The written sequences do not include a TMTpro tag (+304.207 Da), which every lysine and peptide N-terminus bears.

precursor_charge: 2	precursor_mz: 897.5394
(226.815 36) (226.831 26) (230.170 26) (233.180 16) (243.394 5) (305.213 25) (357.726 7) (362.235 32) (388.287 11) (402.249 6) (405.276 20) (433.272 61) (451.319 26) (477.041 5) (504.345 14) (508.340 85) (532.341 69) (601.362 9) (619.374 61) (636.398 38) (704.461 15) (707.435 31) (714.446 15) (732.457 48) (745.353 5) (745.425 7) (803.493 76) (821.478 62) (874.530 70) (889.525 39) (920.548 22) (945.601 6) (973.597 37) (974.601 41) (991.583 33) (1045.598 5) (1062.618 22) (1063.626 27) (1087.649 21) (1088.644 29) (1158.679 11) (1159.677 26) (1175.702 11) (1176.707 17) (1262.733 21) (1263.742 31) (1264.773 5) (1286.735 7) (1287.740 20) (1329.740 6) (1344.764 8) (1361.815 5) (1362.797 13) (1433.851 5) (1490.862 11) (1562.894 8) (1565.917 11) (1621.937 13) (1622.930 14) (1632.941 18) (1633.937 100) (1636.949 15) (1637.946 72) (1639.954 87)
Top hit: GAVSLAAVNAQGK
Assignment confidence: very strong
Close rivals: none found
Modified residues: only the fixed ones; Chemical formula: C66[13C]14H138N18[15N]4O23; Precursor error: -0.8 ppm; Matched intensity: 61%
Assignments: 451.319 [y1]; 508.340 [y2]; 636.398 [y3]; 707.435 [y4]; 821.478 [y5]; 920.548 [y6]; 991.583 [y7]; 1062.618 [y8]; 1175.702 [y9]; 1262.733 [y10]; 1361.815 [y11]; 362.235 [b1]; 433.272 [b2]; 532.341 [b3]; 619.374 [b4]; 732.457 [b5]; 803.493 [b6]; 874.530 [b7]; 973.597 [b8]; 1087.649 [b9]; 1158.679 [b10]; 1286.735 [b11]; 1045.598 [y8-NH3]; 601.362 [b4-H2O]; 714.446 [b5-H2O]; 405.276 [a2]; 504.345 [a3]; 704.461 [a5]; 945.601 [a8]; 305.213 [cleaved tag]; 974.601 [b8+i]; 1063.626 [y8+i]; 1263.742 [y10+i]

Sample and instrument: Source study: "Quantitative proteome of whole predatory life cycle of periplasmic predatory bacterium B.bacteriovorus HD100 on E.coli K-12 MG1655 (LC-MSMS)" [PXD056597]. Organism(s): Bdellovibrio bacteriovorus HD100. Recorded for this sample: strain: HD100 and K-12 MG1655; material: cell pellet; genotype: wild type; medium: Ca/HEPES buffer. Proteolysis: trypsin. The data come from Orbitrap Fusion Lumos.